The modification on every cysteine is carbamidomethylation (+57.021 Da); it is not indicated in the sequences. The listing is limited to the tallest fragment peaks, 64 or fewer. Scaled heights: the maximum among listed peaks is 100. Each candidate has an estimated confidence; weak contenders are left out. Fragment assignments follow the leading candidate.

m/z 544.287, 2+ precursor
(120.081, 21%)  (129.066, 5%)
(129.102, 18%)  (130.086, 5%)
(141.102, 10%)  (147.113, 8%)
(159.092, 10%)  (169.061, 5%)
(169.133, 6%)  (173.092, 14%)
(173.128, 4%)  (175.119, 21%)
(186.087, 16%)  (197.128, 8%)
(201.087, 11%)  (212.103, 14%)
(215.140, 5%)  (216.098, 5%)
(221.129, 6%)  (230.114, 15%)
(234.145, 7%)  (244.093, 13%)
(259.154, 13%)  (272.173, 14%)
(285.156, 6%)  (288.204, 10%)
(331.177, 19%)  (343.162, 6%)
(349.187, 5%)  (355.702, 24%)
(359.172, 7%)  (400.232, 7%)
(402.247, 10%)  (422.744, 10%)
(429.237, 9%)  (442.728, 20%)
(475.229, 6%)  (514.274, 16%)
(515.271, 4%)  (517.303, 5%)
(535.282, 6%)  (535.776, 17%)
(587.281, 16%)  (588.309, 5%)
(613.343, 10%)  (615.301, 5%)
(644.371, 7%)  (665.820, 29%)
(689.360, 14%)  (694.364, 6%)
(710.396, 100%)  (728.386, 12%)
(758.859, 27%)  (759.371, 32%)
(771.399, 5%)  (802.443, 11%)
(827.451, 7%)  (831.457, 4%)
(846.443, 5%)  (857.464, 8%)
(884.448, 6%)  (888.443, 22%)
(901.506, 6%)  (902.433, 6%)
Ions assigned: 120.081 -> imm(F) | 129.066 -> b(2) | 175.119 -> y(1) | 212.103 -> b(3)-H2O | 230.114 -> b(3) | 272.173 -> y(2) | 355.702 -> y(7)^2 | 359.172 -> b(4)-H2O | 400.232 -> y(4) | 429.237 -> y(8)^2 | 514.274 -> y(5) | 613.343 -> y(6) | 710.396 -> y(7) | 857.464 -> y(8)
Best hit: AGTFPVNGAPR isolated at M+1 - very likely; else NEVLDRWR - long shot
PTMs: none
Calculated monoisotopic mass: 1085.5618 Da
Matched intensity: 34%
Backbone bonds with an ion: 8 of 10
Precursor neutral mass: 1086.559 Da (M+1 peak)

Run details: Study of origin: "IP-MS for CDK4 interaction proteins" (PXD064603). The sample material stems from Homo sapiens. The sample: strain: HEK-293T; material: cells; genotype: Flag-CDK4 overexpression; treatment: anti-Flag immunoprecipitation; time: 48 h after transfection; extract: Flag M2-agarose pull-down, SDS-PAGE. The protein sample was treated with trypsin for digestion. For these measurements the instrument was Orbitrap Fusion Lumos and fragmentation was done by HCD.